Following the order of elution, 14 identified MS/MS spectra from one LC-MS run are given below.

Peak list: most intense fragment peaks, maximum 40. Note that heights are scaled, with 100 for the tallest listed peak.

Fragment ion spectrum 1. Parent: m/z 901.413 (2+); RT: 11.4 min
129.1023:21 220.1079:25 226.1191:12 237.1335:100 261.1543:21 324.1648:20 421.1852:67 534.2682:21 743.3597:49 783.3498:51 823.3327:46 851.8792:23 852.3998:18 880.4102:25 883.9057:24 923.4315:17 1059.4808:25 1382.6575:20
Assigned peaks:
y2 +NK 261.1543
y3 +C(+57.02) 421.1852
y4 +L 534.2682
y6 +C(+57.02)E 823.3327
y8 +HV 1059.4808
y13^2 783.3498
y14^2 +H 851.8792
b2 +VH 237.1335
b3 +S 324.1648
b7 743.3597
b8 +H 880.4102
y1-18 129.1023
Putative peptide: VHSQGPHHVC(+57.02)ELC(+57.02)NK 0.99
PTMs: carbamidomethylation on C10 and carbamidomethylation on C13; From protein: Myc-associated zinc finger protein (MAZ, P56270); Order not fixed by the main ion series: Q4-H7, C10-E11, N14-K15

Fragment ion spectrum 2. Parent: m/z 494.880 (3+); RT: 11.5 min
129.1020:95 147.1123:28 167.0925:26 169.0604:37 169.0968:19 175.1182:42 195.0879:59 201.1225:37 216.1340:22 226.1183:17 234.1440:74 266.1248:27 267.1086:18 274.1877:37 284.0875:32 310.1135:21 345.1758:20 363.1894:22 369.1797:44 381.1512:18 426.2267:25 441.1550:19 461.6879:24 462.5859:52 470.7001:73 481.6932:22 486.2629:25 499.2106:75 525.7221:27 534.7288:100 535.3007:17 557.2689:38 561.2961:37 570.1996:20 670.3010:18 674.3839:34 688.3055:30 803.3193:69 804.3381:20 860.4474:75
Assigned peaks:
y1 +K 147.1123
y2 +S 234.1440
y3 +E 363.1894
y5 +GH 557.2689
y6 +M 688.3055
y8^2 +HD 470.7001
y9^2 +G 499.2106
y10^2 +A 534.7288
y1-18 129.1020
y2-18 216.1340
y3-18 345.1758
y6-18 670.3010
y10-18^2 525.7221
b2-18 169.0604
b3-18 284.0875
internal GH-28 167.0925
internal GH 195.0879
internal AGH 266.1248
internal HE 267.1086
internal GHD 310.1135
internal AGHD 381.1512
internal GHDM 441.1550
Putative peptide: EGDLAGHDMGHESK 0.99
PTMs: none; From protein: Dachshund homolog 1 (DACH1, Q9UI36); Order not fixed by the main ion series: E1-L4, H7-D8, G10-H11

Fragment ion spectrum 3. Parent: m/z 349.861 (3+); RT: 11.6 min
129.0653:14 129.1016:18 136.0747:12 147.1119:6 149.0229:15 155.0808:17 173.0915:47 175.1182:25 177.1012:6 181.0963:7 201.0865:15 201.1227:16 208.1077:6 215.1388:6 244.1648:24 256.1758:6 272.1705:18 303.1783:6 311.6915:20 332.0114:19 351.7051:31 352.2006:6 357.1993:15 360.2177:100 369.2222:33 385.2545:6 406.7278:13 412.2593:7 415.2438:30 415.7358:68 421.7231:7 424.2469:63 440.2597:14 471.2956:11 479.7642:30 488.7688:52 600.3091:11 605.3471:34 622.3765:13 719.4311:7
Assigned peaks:
y1 +R 175.1182
y2 +P 272.1705
y3 +P 369.2222
y5 +PR 622.3765
y5^2 311.6915
y6 +P 719.4311
y6^2 360.2177
y7^2 +Q 424.2469
y8^2 +E 488.7688
b2 +AE 201.0865
y3-17 352.2006
y5-17 605.3471
y5-17^2 303.1783
y6-17^2 351.7051
y7-17^2 415.7358
y8-18^2 479.7642
a2 173.0915
Putative peptide: AEQPPRPPR 0.99
PTMs: none; From protein: Ubinuclein-2 (UBN2, Q6ZU65); Order not fixed by the main ion series: P5-R6

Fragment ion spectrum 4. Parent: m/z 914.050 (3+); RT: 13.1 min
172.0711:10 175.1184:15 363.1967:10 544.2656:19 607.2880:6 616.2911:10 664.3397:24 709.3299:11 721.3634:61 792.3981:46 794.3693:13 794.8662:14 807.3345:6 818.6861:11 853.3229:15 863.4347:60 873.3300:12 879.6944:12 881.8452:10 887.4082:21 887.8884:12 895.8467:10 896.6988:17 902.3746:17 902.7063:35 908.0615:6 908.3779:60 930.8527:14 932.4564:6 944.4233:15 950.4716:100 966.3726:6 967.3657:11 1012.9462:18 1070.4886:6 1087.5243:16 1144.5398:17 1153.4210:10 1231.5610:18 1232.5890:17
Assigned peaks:
y1 +R 175.1184
y3 +TS 363.1967
y6 +PGF 664.3397
y7 +G 721.3634
y8 +A 792.3981
y9 +A 863.4347
y10 +S 950.4716
y11 +H 1087.5243
y11^2 544.2656
y12 +G 1144.5398
y13 +S 1231.5610
y13^2 616.2911
y17^2 794.3693
y19^2 +GE 887.4082
y20^2 +N 944.4233
y21^2 +H 1012.9462
y25^3 818.6861
b2 +NG 172.0711
b8 853.3229
b9 +N 967.3657
b11 +GE 1153.4210
b18^2 895.8467
y10-18 932.4564
y11-17 1070.4886
y13-18^2 607.2880
b19-17^2 930.8527
b20-17^2 966.3726
parent-18^3 908.0615
parent-17^3 908.3779
y17^2 M+1 794.8662
Putative peptide: NGDNNSNHNGEGNGQSGHSAAGPGFTSR 0.99
PTMs: none; From protein: Transcription factor 20 (TCF20, Q9UGU0); Order not fixed by the main ion series: N1-G2, N4-N7, G10-E11, G12-Q15, P23-F25, T26-S27

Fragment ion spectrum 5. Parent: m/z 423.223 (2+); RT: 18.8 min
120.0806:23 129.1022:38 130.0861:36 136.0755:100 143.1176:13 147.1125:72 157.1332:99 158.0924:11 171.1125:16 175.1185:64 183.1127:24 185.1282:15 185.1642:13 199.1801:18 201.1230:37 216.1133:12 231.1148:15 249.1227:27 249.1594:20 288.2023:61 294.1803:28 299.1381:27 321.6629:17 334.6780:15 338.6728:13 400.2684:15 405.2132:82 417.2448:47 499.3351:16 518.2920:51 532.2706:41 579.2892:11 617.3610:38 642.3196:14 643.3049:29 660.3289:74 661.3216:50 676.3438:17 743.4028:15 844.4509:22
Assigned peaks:
y1 +R 175.1185
y3 +IE 417.2448
y4 +D 532.2706
b2 +AL 185.1282
y1-17 158.0924
y5-18 643.3049
a2 157.1332
Putative peptide: ALEDIER 0.95
PTMs: none; Order not fixed by the main ion series: A1-L2, I5-E6

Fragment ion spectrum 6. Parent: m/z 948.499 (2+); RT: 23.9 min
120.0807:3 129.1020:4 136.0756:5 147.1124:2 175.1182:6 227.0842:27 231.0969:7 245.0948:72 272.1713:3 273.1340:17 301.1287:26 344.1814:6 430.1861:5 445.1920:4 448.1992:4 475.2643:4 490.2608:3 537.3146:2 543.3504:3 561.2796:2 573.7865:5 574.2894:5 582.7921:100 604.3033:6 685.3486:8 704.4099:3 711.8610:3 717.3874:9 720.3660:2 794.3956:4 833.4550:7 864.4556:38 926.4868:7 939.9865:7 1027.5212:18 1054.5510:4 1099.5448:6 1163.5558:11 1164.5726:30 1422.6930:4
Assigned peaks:
y1 +R 175.1182
y2 +P 272.1713
y5 +PPA 537.3146
y7 +PC(+57.02) 794.3956
y10 +PHA 1099.5448
y13^2 +PSR 720.3660
y15^2 +LL 833.4550
b2 +TE 231.0969
b3 +L 344.1814
y13-17 1422.6930
y13-17^2 711.8610
parent-17^2 939.9865
Putative peptide: TELLPSRPHAPC(+57.02)PPAPR 0.90
PTMs: carbamidomethylation on C12; From protein: AT-rich interactive domain-containing protein 1A (ARID1A, O14497); Order not fixed by the main ion series: T1-E2, P5-R7, P8-A10, P11-C12, P13-A15

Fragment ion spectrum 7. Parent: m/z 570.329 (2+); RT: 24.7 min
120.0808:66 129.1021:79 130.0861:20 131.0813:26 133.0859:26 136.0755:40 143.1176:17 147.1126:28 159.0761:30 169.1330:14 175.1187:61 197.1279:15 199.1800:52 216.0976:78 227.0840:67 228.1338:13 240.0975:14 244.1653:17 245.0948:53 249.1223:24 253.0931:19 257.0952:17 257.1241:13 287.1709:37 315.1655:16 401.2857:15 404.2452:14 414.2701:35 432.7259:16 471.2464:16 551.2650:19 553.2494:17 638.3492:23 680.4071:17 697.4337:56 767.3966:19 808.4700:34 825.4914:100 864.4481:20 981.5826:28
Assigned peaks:
y1 +R 175.1187
y3 +LL 401.2857
y6 +QPA 697.4337
y7 +Q 825.4914
y9 +GV 981.5826
b2 +SA 159.0761
b3 +G 216.0976
b4 +V 315.1655
y6-17 680.4071
y7-17 808.4700
a2 131.0813
a4 287.1709
internal AGV 228.1338
Putative peptide: SAGVQQPALLR 0.99
PTMs: none; From protein: Zinc finger protein 536 (ZNF536, O15090); Order not fixed by the main ion series: S1-A2, Q6-A8

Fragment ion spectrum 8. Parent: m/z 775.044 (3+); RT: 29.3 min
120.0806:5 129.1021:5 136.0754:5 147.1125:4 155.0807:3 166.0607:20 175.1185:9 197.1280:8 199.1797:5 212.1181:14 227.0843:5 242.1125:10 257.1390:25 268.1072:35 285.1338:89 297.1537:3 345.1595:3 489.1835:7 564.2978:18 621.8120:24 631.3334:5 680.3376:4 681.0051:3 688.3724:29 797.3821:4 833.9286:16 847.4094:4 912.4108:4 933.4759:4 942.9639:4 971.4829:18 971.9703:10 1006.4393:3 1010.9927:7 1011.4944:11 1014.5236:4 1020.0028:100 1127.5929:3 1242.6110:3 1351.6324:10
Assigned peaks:
y1 +R 175.1185
y8 688.3724
y11 +PAD 971.4829
y12 +R 1127.5929
y12^2 564.2978
y13 +D 1242.6110
y13^2 621.8120
y17^2 833.9286
y19^2 +SM 942.9639
y21^2 +PG 1020.0028
y21^3 680.3376
b2 +FH 285.1338
y21-18^2 1010.9927
y21-17^2 1011.4944
a2 257.1390
internal PG 155.0807
internal PV 197.1280
internal PGS 242.1125
imm(F) 120.0806
Putative peptide: FHPGSMPVIDDRPADAGSGAGLR 0.90
PTMs: none; From protein: Msx2-interacting protein (SPEN, Q96T58); Order not fixed by the main ion series: F1-H2, P3-G4, S5-M6, P7-D10, P13-D15, A16-L22

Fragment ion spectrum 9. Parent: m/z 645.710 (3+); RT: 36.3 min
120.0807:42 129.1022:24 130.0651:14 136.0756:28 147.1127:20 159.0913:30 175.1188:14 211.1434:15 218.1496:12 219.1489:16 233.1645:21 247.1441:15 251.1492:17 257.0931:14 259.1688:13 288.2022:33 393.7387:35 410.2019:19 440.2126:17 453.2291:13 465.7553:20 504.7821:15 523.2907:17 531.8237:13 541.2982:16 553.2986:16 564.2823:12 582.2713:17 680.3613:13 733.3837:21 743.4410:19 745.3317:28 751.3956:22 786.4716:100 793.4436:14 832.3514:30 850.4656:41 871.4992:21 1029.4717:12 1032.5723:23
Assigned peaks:
y1 +K 147.1127
y8 786.4716
y8^2 393.7387
b2 +IP 211.1434
b6 553.2986
b8 +PT 751.3956
b9 +V 850.4656
y1-18 129.1022
b8-18 733.3837
b11-18 1032.5723
internal PPSSA 440.2126
internal PAGTTI 541.2982
Putative peptide: IPPSSAPTVLSVPAGTTIVK 0.90
PTMs: none; From protein: Host cell factor 1 (HCFC1, P51610); Order not fixed by the main ion series: I1-P2, P3-A6, P7-T8, L10-V12, P13-V19

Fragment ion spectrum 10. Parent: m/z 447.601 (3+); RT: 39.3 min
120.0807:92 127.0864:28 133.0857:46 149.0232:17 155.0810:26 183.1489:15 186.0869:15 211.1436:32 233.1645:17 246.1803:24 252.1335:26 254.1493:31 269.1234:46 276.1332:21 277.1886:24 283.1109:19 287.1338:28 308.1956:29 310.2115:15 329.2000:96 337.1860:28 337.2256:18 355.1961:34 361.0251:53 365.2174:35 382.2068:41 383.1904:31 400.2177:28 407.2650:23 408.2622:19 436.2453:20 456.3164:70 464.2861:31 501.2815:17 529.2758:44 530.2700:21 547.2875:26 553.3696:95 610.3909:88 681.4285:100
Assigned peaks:
y2 +VK 246.1803
y4 +PL 456.3164
y5 +P 553.3696
y5^2 277.1886
y6 +G 610.3909
y7 +A 681.4285
b2 +QG 186.0869
b3 +T 287.1338
b4 +I 400.2177
b5 +F 547.2875
b3-18 269.1234
b4-18 382.2068
b4-17 383.1904
b5-18 529.2758
internal GP-28 127.0864
internal GP 155.0810
internal PL-28 183.1489
internal PL 211.1436
internal GPP 252.1335
internal PPL 308.1956
internal PLV 310.2115
internal GPPL 365.2174
internal PPLV 407.2650
imm(F) 120.0807
Putative peptide: QGTIFLAGPPLVK 0.99
PTMs: none; From protein: Methylcrotonoyl-CoA carboxylase beta chain, mitochondrial (MCCC2, Q9HCC0); Order not fixed by the main ion series: Q1-G2, P10-L11, V12-K13

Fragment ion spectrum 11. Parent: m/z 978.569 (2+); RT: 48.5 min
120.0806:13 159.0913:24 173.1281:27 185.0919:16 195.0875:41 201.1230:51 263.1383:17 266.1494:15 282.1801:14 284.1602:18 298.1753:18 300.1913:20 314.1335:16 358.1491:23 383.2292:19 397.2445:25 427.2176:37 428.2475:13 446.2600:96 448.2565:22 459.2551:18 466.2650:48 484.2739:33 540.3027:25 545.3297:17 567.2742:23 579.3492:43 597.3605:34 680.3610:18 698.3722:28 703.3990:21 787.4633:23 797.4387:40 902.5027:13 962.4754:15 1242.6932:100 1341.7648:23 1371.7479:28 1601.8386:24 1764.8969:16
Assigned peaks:
y4 446.2600
y5 +V 545.3297
y7 +SA 703.3990
y12 1242.6932
y13 +V 1341.7648
b2 +SI 201.1230
b3 +V 300.1913
y4-18 428.2475
b3-18 282.1801
b4-18 383.2292
b5-18 484.2739
b6-18 597.3605
a2 173.1281
internal PS 185.0919
internal VPS-18 266.1494
internal VPS 284.1602
internal VPT 298.1753
internal PSE 314.1335
internal LVPS 397.2445
internal PSEL 427.2176
internal PSELI 540.3027
Putative peptide: SIVTTLVPSELISAVPTTK 0.90
PTMs: none; From protein: Nuclear receptor coactivator 6 (NCOA6, Q14686); Order not fixed by the main ion series: S1-I2, T4-L6, P8-I12, S13-A14, P16-K19

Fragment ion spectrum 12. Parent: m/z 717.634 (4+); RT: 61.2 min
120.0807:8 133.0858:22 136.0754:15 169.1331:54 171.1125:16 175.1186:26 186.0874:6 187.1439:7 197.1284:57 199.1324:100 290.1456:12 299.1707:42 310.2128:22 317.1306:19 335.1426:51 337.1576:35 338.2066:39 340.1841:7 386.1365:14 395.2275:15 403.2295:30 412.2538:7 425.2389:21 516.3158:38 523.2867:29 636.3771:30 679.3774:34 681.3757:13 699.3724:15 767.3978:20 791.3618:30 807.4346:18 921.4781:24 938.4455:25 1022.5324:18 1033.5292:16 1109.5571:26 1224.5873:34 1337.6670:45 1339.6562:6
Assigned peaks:
y1 +R 175.1186
y2 +D 290.1456
y3 +L 403.2295
y4 +L 516.3158
y5 +Y 679.3774
y6 +Q 807.4346
y7 +N 921.4781
y8 +T 1022.5324
y9 +S 1109.5571
y10 +D 1224.5873
y11 +I 1337.6670
y13^2 +PV 767.3978
b3 +(-17.03)-QIL 338.2066
b4 +G 395.2275
b5 +Q 523.2867
b6 +L 636.3771
b11-18 1033.5292
a2 197.1284
a3 310.2128
internal LG 171.1125
internal GQ 186.0874
internal LGQ 299.1707
internal ILGQ 412.2538
internal PVID 425.2389
imm(Y) 136.0754
Putative peptide: (-17.03)-QILGQLDGGSVAVLPVIDSTNQYLLDR 0.99
PTMs: cyclisation to pyroglutamate on the N-terminus; From protein: Bifunctional ligase/repressor BirA (birA, P06709); Order not fixed by the main ion series: Q1-L3, D7-L14, P15-V16

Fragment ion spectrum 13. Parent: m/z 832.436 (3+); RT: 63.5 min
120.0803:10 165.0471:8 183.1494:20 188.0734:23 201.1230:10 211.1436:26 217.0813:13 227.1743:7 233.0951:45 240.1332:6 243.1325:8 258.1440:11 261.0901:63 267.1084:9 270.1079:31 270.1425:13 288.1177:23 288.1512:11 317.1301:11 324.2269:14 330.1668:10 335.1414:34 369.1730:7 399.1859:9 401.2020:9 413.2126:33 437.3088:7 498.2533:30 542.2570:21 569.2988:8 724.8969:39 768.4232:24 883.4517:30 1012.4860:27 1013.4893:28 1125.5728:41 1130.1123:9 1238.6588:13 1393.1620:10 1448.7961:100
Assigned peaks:
y3 +HEK 413.2126
y4 +E 542.2570
y6 +LL 768.4232
y7 +D 883.4517
y8 +E 1012.4860
y9 +I 1125.5728
y10 +L 1238.6588
y12 +PL 1448.7961
y12^2 724.8969
b2 +ME 261.0901
y2-18 258.1440
a2 233.0951
internal LP-28 183.1494
internal SL 201.1230
internal LP 211.1436
internal ES 217.0813
internal LL 227.1743
internal EL 243.1325
internal EH 267.1084
internal ASE-18 270.1079
internal ASE 288.1177
internal LPL 324.2269
internal SEL 330.1668
internal ASEL 401.2020
internal LPLL 437.3088
y8 M+1 1013.4893
Putative peptide: MESSLVASELPLLIEDLLEHEK 0.90
PTMs: none; From protein: Histone-lysine N-methyltransferase 2D (KMT2D, O14686); Order not fixed by the main ion series: M1-E2, S3-L10, P11-L12, H20-K22

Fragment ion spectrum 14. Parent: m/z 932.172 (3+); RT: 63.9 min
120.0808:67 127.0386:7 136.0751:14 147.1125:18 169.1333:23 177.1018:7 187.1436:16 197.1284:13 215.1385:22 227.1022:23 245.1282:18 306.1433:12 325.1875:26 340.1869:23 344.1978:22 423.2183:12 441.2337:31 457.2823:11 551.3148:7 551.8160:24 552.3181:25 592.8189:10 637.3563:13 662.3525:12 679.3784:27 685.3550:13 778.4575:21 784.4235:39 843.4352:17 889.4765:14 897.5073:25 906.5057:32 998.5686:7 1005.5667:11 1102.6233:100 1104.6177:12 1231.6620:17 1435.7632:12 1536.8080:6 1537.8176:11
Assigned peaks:
y1 +K 147.1125
y4 +QYI 551.3148
y5 +Q 679.3784
y5^2 340.1869
y6 +V 778.4575
y7 +Q 906.5057
y8 +V 1005.5667
y9 +P 1102.6233
y9^2 551.8160
y10 +E 1231.6620
y12 +GF 1435.7632
y13 +T 1536.8080
b2 +LT 215.1385
b4 +PE 441.2337
b9 998.5686
y5-17 662.3525
y7-17 889.4765
b2-18 197.1284
b4-18 423.2183
b6-18 637.3563
a2 187.1436
internal PE 227.1022
internal PF 245.1282
internal FTG 306.1433
internal PVQ 325.1875
internal PFV 344.1978
internal PFVL 457.2823
internal PELTPF 685.3550
imm(F) 120.0808
imm(Y) 136.0751
y9^2 M+1 552.3181
y13 M+1 1537.8176
Putative peptide: LTPELTPFVLFTGFEPVQVQQYIK 0.99
PTMs: none; From protein: PAX-interacting protein 1 (PAXIP1, Q6ZW49); Order not fixed by the main ion series: L1-T2, P3-E4, L5-V9, L10-F11, G13-F14, Q21-I23

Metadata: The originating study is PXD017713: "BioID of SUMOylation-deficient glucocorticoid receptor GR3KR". Sample source (organism): Homo sapiens. Recorded for this sample: strain: Flp-In 293 T-REx; material: cells; genotype: BirA*-GR3KR SUMOylation-deficient glucocorticoid receptor (K277,293,703R), tetracycline-inducible; treatment: dexamethasone; time: 6 h; extract: Strep-Tactin biotin pull-down. Proteins were subjected to digestion with trypsin. The spectra come from LTQ Orbitrap Elite, and fragmentation was by HCD.